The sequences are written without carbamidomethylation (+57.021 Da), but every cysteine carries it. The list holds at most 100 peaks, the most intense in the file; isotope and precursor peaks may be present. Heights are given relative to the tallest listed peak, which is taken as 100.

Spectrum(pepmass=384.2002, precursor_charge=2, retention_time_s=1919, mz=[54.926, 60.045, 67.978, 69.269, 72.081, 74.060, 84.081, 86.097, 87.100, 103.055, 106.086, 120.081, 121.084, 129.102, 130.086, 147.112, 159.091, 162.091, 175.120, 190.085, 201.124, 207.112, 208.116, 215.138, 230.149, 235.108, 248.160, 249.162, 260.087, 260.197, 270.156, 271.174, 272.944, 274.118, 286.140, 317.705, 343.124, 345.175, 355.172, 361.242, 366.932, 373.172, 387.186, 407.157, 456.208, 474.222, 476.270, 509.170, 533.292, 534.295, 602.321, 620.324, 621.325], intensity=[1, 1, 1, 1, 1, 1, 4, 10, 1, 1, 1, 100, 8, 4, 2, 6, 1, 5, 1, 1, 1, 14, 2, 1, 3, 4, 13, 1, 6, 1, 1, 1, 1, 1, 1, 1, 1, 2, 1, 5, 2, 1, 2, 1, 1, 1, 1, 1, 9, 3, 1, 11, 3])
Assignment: FSGDITK (99%)
Bond coverage: 6 of 6
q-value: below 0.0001
Taxon: Bacillus atrophaeus
Precursor neutral mass: 766.386 Da
Order not fixed by the main ion series: none
Fragment annotation: 60.05 -> S immonium | 74.06 -> T immonium | 84.08 -> K-NH3 immonium | 86.10 -> L/I immonium | 87.10 -> L/I immonium M+1 | 120.08 -> F immonium | 121.08 -> F immonium M+1 | 129.10 -> y1-H2O | 130.09 -> y1-NH3 | 147.11 -> y1 | 207.11 -> a2 | 208.12 -> a2 M+1 | 215.14 -> int. IT | 230.15 -> y2-H2O | 235.11 -> b2 | 248.16 -> y2 | 249.16 -> y2 M+1 | 260.09 -> int. SGD | 274.12 -> b3-H2O | 286.14 -> int. GDI | 361.24 -> y3 | 373.17 -> int. SGDI | 387.19 -> int. GDIT | 407.16 -> b4 | 476.27 -> y4 | 533.29 -> y5 | 534.30 -> y5 M+1 | 620.32 -> y6 | 621.33 -> y6 M+1

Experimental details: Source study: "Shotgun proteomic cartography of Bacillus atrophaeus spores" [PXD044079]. Biological source: Bacillus atrophaeus ATCC 9372. Sample details: strain: ATCC 9372; material: spores; extract: SDS-PAGE single band, trypsin digest. Proteolysis was carried out with trypsin. Analysis was carried out on Q Exactive HF.